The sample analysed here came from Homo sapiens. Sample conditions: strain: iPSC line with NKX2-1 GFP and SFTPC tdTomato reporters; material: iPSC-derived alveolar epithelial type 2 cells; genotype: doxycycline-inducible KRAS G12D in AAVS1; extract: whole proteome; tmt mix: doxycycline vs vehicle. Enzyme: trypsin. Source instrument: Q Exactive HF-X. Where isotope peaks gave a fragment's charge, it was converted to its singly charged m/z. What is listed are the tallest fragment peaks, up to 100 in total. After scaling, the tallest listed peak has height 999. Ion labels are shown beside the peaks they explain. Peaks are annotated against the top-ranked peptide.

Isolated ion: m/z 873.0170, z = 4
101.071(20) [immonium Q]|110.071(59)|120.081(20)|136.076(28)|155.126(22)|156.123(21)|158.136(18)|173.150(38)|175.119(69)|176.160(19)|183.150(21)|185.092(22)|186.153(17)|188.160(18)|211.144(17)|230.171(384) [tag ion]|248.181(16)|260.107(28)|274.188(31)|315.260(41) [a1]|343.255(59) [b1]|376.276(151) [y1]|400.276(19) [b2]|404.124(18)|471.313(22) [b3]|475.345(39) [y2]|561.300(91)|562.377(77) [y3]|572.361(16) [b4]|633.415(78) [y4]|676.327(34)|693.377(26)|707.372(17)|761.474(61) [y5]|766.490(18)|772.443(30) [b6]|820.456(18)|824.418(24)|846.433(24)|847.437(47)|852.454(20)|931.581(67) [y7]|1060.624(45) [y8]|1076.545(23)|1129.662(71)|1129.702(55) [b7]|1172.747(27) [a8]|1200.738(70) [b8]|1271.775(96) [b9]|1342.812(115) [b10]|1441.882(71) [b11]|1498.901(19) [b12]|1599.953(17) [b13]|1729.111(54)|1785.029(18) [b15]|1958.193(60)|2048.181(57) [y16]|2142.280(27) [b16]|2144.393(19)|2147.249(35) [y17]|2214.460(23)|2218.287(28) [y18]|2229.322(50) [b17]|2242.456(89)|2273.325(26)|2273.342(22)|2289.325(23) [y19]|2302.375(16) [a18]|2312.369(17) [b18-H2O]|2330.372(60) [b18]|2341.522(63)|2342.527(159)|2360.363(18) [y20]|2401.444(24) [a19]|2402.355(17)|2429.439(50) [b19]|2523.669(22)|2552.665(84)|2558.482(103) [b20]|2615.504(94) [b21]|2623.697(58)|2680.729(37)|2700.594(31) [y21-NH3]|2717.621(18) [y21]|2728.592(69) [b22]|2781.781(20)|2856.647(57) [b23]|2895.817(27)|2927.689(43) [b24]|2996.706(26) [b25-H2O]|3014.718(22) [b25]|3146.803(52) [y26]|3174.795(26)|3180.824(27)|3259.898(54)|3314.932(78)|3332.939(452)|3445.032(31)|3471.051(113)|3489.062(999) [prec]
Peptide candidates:
  (tmt)-LGATAEK(tmt)AAAVGTANK(tmt)STVEGIQASVK(tmt) (confident, 99%)
Precursor mass error: +0.1 ppm
Matched intensity: 59%
Backbone bonds with an ion: 24 of 26
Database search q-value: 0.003
Taxon: Homo sapiens
Observed mass: 3488.039 Da